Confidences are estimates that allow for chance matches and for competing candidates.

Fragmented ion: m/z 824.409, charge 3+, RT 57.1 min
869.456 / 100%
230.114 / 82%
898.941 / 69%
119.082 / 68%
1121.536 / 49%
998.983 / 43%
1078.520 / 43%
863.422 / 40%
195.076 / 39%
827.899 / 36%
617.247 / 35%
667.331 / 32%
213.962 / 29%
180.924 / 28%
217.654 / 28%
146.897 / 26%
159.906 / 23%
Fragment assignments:
869.46: y8
230.11: b2
898.94: y17^2
1121.54: y22^2
998.98: y19^2
863.42: y16^2
827.90: y15^2
667.33: y12^2
Proposed peptide: TQSSASLAASYAAQQHPQAAASYR[+6.0201]
Estimated confidence: probable
Modified residues: a heavy SILAC label on R24
Monoisotopic mass: 2470.1932 Da
Share of listed intensity explained: 59%
Protein match: RNA-binding protein 14 (RBM14, Q96PK6)
Location: 518-541
Protein's organism: Homo sapiens
Precursor neutral mass: 2470.205 Da

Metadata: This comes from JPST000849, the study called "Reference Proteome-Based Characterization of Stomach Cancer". The sample was prepared from Homo sapiens. Gastric cancer cell lysates mixed with a heavy SILAC-labelled reference proteome, digested, peptides fractionated, and fractions analysed by LC-MS/MS on a Q Exactive. Recorded for this sample: strain: SNU-1; material: cells; health: stomach cancer; fraction: fraction 7. The proteins had been digested by trypsin. Data were collected with HCD fragmentation on Q Exactive.